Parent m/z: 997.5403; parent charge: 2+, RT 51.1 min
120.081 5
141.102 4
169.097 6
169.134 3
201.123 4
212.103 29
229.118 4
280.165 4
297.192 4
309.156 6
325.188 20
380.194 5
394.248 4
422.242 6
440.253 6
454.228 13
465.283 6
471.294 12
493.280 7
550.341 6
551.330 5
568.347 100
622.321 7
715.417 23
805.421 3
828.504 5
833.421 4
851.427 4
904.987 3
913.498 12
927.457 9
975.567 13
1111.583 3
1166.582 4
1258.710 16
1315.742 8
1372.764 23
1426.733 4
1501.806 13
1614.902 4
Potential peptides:
- PAPNLEGGPSVFIFPPNIK	secure, 99%
PTMs: none
Formula: C95H144N22O25
Error: -0.6 ppm
Bonds covered: 12 of 18
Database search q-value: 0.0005
Fragment annotation: 120.08 = imm F | 141.10 = a2 | 169.10 = b2 | 212.10 = int. PN | 309.16 = int. PPN | 325.19 = int. PNL | 380.19 = b4 | 422.24 = int. PPNI | 454.23 = int. PNLE | 465.28 = a5 | 471.29 = y4 | 493.28 = b5 | 568.35 = y5 | 622.32 = b6 | 715.42 = y6 | 805.42 = a9 | 828.50 = y7 | 833.42 = b9 | 904.99 = y17-NH3++ | 913.50 = y17++ | 975.57 = y8 | 1166.58 = b12 | 1258.71 = y11 | 1315.74 = y12 | 1372.76 = y13 | 1426.73 = b14 | 1501.81 = y14 | 1614.90 = y15

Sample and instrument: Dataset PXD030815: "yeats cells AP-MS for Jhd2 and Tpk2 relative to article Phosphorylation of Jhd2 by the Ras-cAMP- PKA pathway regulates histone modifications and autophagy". Source species: Saccharomyces cerevisiae. The sample: material: affinity-purified protein complexes from cell lysate; medium: YPD rich medium; time: grown to OD600 1.0; extract: anti-FLAG or IgG bead affinity purification, on-bead trypsin digest. Proteins were subjected to digestion with trypsin. Fragmentation: HCD; instrument: Q Exactive HF.